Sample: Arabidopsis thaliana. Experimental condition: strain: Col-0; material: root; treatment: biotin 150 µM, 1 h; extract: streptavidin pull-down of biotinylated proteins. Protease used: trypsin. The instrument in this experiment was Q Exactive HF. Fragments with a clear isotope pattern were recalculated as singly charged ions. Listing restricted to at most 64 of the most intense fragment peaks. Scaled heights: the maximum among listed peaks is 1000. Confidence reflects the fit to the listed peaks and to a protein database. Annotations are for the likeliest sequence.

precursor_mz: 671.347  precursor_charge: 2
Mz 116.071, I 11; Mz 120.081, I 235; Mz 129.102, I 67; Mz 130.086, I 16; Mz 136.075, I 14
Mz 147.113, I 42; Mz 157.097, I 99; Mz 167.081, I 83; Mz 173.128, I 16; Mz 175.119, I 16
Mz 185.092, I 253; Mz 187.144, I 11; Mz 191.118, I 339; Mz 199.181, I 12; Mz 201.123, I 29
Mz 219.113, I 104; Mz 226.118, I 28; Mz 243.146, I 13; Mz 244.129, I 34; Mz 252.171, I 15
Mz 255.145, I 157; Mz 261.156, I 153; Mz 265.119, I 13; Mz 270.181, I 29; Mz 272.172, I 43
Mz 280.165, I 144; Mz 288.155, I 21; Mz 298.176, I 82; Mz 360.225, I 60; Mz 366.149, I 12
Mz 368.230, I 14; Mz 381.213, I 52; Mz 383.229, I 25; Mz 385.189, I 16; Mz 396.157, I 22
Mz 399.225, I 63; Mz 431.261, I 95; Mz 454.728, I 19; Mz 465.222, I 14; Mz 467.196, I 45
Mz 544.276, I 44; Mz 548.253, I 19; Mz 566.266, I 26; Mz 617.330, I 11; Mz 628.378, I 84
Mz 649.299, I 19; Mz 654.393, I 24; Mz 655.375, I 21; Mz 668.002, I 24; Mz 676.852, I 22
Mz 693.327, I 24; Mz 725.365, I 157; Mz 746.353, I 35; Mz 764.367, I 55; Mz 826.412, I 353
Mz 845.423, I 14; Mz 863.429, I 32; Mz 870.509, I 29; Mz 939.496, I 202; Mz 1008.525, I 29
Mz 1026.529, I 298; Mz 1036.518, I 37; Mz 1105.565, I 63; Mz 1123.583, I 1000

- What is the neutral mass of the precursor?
  In daltons, 1340.679, from (m/z − 1.00728) × 2.

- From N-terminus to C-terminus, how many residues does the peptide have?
  It contains 12 residues.

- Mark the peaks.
  147.113 = y1 +K; 261.156 = y2 +N; 360.225 = y3 +V; 431.261 = y4 +A; 725.365 = y6 +YM; 826.412 = y7 +T; 939.496 = y8 +I; 1026.529 = y9 +S; 1123.583 = y10 +P; 219.113 = b2 +AF; 617.330 = b6; 129.102 = y1-H2O; 130.086 = y1-NH3; 243.146 = y2-H2O; 244.129 = y2-NH3; 1008.525 = y9-H2O; 1105.565 = y10-H2O; 385.189 = b4-H2O; 191.118 = a2; 157.097 = internal-PS-CO; 167.081 = internal-PS-H2O; 173.128 = internal-SI-CO; 185.092 = internal-PS; 201.123 = internal-SI; 265.119 = internal-TY; 280.165 = internal-PSI-H2O; 298.176 = internal-PSI; 366.149 = internal-YMA; 396.157 = internal-TYM; 399.225 = internal-PSIT; 467.196 = internal-TYMA; 693.327 = internal-PSITYM; 120.081 = imm. F; 136.075 = imm. Y

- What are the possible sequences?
  1. AFPSITYMAVNK | 99%

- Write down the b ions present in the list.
  b2 and b6.